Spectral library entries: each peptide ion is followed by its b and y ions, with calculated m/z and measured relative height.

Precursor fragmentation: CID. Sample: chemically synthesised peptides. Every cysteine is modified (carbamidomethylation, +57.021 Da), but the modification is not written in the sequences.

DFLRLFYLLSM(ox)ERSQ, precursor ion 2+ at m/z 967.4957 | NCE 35
376.187; 0.3 [b3+],
390.210; 6.3 [y3+],
478.255; 0.2 [b7++],
490.247; 0.8 [y8++],
519.252; 1.1 [y4+],
532.288; 3.4 [b4+],
591.340; 1.0 [b9++],
645.313; 1.8 [y10++],
645.372; 1.8 [b5+],
666.288; 0.5 [y5+],
701.855; 0.7 [y11++],
753.320; 3.5 [y6+],
772.895; 0.2 [b12++],
779.906; 1.3 [y12++],
792.440; 3.1 [b6+],
836.448; 4.2 [y13++],
850.945; 9.0 [b13++],
866.404; 1.9 [y7+],
894.461; 11.3 [b14++],
909.982; 100.0 [y14++],
955.504; 3.3 [b7+],
979.488; 1.8 [y8+],
1068.588; 4.6 [b8+],
1142.551; 3.8 [y9+],
1181.672; 7.6 [b9+],
1268.704; 2.6 [b10+],
1289.620; 3.0 [y10+],
1402.703; 3.7 [y11+],
1544.782; 3.5 [b12+],
1558.805; 0.1 [y12+],
1671.889; 0.3 [y13+]

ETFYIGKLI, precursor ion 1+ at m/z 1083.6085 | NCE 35
373.281; 3.1 [y3+],
378.166; 1.5 [b3+],
430.302; 8.0 [y4+],
541.229; 8.0 [b4+],
543.386; 5.7 [y5+],
654.313; 11.8 [b5+],
706.450; 5.4 [y6+],
711.335; 4.6 [b6+],
839.430; 11.8 [b7+],
853.518; 4.0 [y7+],
952.514; 100.0 [b8+],
954.566; 3.4 [y8+]

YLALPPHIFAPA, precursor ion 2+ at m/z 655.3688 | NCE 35
187.108; 4.7 [y2+],
258.145; 5.2 [y3+],
277.155; 21.1 [b2+],
348.192; 31.4 [b3+],
396.724; 1.0 [b7++],
461.276; 32.3 [b4+],
517.295; 1.1 [y10++],
518.297; 1.3 [y5+],
562.319; 4.2 [b10++],
573.837; 4.2 [y11++],
610.845; 15.4 [b11++],
752.409; 1.0 [y7+],
792.440; 0.9 [b7+],
849.462; 100.0 [y8+],
905.524; 2.3 [b8+],
962.546; 5.6 [y9+],
1033.583; 21.1 [y10+],
1052.593; 6.6 [b9+],
1123.630; 24.2 [b10+]

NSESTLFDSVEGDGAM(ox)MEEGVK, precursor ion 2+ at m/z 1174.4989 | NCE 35
331.125; 0.4 [b3+],
418.157; 0.9 [b4+],
432.245; 5.5 [y4+],
519.205; 1.4 [b5+],
561.288; 9.3 [y5+],
570.239; 1.1 [y11++],
632.289; 7.9 [b6+],
634.760; 0.8 [y12++],
684.294; 0.8 [y13++],
692.328; 13.0 [y6+],
779.357; 5.4 [b7+],
785.324; 0.3 [y15++],
839.364; 17.3 [y7+],
858.858; 2.5 [y16++],
894.384; 15.6 [b8+],
910.401; 8.2 [y8+],
915.400; 2.4 [y17++],
965.924; 3.0 [y18++],
967.422; 54.7 [y9+],
981.416; 5.9 [b9+],
1009.440; 9.7 [y19++],
1080.484; 12.5 [b10+],
1082.449; 19.1 [y10+],
1139.471; 100.0 [y11+],
1209.527; 18.0 [b11+],
1266.548; 5.7 [b12+],
1268.513; 97.9 [y12+],
1367.582; 21.5 [y13+],
1381.575; 24.2 [b13+],
1438.597; 2.8 [b14+],
1454.614; 47.5 [y14+],
1509.634; 6.7 [b15+],
1569.641; 59.4 [y15+],
1656.669; 5.1 [b16+],
1716.709; 56.7 [y16+],
1787.710; 4.6 [b17+],
1829.793; 11.2 [y17+],
1916.752; 7.3 [b18+],
1930.841; 5.1 [y18+]

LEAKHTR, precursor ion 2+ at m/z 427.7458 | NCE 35
175.119; 10.4 [y1+],
243.134; 28.7 [b2+],
271.164; 2.8 [y4++],
276.167; 11.9 [y2+],
290.166; 0.9 [b5++],
306.682; 100.0 [y5++],
314.171; 13.3 [b3+],
371.204; 14.7 [y6++],
413.226; 75.8 [y3+],
442.266; 5.1 [b4+],
541.320; 21.0 [y4+],
579.325; 2.6 [b5+],
612.358; 75.7 [y5+],
680.373; 4.6 [b6+],
741.400; 4.1 [y6+]

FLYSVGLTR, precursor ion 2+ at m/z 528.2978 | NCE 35
175.119; 1.1 [y1+],
261.160; 29.2 [b2+],
273.174; 0.1 [y5++],
276.167; 4.8 [y2+],
389.251; 6.2 [y3+],
398.222; 5.2 [y7++],
424.223; 11.4 [b3+],
446.272; 48.0 [y4+],
454.764; 0.4 [y8++],
511.255; 6.5 [b4+],
545.341; 10.8 [y5+],
610.324; 11.4 [b5+],
632.373; 26.0 [y6+],
667.345; 2.7 [b6+],
780.429; 1.9 [b7+],
795.436; 100.0 [y7+],
881.477; 1.3 [b8+],
908.520; 1.4 [y8+]

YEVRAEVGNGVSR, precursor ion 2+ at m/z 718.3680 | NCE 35
262.151; 0.8 [y2+],
293.113; 2.2 [b2+],
295.156; 0.1 [y6++],
361.219; 0.2 [y3+],
392.182; 0.3 [b3+],
409.212; 0.2 [y8++],
418.241; 1.5 [y4+],
424.219; 0.1 [b7++],
509.751; 0.3 [b9++],
522.781; 1.3 [y10++],
532.284; 1.4 [y5+],
538.262; 1.2 [b10++],
548.283; 3.8 [b4+],
572.315; 100.0 [y11++],
587.796; 0.3 [b11++],
589.305; 7.1 [y6+],
619.320; 1.2 [b5+],
631.312; 0.5 [b12++],
636.836; 1.0 [y12++],
688.374; 12.8 [y7+],
748.362; 7.8 [b6+],
817.416; 4.4 [y8+],
847.431; 2.5 [b7+],
888.453; 11.7 [y9+],
904.452; 1.1 [b8+],
1018.495; 1.8 [b9+],
1044.554; 0.1 [y10+],
1075.517; 2.3 [b10+],
1143.623; 0.1 [y11+],
1174.585; 3.1 [b11+],
1261.617; 2.6 [b12+],
1272.666; 0.2 [y12+]